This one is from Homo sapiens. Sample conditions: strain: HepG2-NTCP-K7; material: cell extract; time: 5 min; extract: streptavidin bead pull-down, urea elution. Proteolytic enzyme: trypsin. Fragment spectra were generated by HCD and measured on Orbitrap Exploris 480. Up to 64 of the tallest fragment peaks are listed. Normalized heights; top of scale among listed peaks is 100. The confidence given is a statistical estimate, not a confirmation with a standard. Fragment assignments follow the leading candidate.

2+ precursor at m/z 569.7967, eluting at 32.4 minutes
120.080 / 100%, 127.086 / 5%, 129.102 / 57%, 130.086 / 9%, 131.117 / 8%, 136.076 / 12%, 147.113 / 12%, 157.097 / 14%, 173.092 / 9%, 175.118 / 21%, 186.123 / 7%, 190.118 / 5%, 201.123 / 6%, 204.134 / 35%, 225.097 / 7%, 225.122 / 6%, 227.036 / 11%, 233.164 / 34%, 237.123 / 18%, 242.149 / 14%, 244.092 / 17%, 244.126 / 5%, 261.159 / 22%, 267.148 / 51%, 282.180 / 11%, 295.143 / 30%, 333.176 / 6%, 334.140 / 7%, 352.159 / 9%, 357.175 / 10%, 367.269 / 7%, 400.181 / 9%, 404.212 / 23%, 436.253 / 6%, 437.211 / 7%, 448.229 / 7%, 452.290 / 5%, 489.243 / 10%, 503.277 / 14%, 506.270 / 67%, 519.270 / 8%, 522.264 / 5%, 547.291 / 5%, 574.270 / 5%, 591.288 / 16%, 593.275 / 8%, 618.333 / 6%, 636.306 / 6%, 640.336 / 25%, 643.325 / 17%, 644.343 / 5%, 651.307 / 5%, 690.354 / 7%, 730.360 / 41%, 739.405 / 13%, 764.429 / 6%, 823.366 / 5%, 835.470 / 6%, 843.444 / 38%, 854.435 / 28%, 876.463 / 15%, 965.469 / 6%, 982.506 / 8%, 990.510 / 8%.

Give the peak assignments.
y1 +K 147.113, y2 +G 204.134, y3 +E 333.176, y4 +A 404.212, y5 +V 503.277, y6 +H 640.336, y7 +V 739.405, y8 +D 854.435, y9 +Q 982.506, b1 +[+43.0058]-L 157.097, b3 +QD 400.181, b5 +VH 636.306, y1-NH3 130.086, y2-H2O 186.123, y9-NH3 965.469, b2-H2O 267.148, a1 129.102, DVH internal 352.159, VAEG internal 357.175, HVAE internal 437.211

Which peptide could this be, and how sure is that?
1. [+43.0058]-LQDVHVAEGK, 0.90

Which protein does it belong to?
Myosin light chain kinase, smooth muscle (MYLK, Q15746), residues 1104 to 1113.

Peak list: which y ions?
y1, y2, y3, y4, y5, y6, y7, y8 and y9.